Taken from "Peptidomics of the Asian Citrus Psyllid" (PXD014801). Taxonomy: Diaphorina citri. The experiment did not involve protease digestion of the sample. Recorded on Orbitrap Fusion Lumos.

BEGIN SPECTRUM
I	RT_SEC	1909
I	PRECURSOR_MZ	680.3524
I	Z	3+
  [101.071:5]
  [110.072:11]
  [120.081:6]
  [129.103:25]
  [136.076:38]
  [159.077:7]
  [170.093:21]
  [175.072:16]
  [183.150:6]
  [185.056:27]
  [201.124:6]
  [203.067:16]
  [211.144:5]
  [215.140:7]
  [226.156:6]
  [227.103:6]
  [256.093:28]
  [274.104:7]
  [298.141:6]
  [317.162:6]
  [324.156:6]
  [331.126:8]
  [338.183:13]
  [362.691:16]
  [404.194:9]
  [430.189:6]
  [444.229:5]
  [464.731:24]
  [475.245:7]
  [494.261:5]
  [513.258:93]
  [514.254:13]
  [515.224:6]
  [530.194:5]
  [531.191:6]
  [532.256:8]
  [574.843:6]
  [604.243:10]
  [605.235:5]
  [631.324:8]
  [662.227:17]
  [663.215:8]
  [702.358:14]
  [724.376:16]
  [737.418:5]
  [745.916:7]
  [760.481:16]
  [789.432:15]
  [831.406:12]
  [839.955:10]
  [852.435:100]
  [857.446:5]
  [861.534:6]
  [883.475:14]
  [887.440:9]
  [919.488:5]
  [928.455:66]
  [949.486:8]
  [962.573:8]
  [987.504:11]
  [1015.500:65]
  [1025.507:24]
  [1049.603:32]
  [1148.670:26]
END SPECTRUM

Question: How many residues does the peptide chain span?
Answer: 19 amino acid residues.

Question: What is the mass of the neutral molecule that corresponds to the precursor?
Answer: Taking the proton mass 1.00728 off the m/z and then multiplying by 3 gives 2038.035 Da.

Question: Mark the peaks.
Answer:
760.481 y6
962.573 y8 +TT
1049.603 y9 +S
1148.670 y10 +V
574.843 y10 2+
745.916 y13 2+ +ENV
789.432 y14 2+ +S
839.955 y15 2+ +T
883.475 y16 2+ +S
203.067 b2 +DS
274.104 b3 +A
129.103 y1-H2O
185.056 b2-H2O
256.093 b3-H2O
175.072 a2
331.126 internal-SEN
101.071 imm. Q
120.081 imm. F

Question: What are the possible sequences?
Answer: DSASTSENVVSTTPKFQLK
Match confidence: strong
Could also be: nothing close

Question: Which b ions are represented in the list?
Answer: b2 and b3.

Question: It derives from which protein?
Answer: Ran-binding protein 3-like (LOC103513018, A0A3Q0J0X8), residues 95 to 113.

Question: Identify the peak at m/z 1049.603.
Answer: For m/z 1049.603, the assignment is y9: the last 9 residues (STTPKFQLK), charge 1+.

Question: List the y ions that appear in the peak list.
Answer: y6, y8, y9, y10, y13, y14, y15 and y16.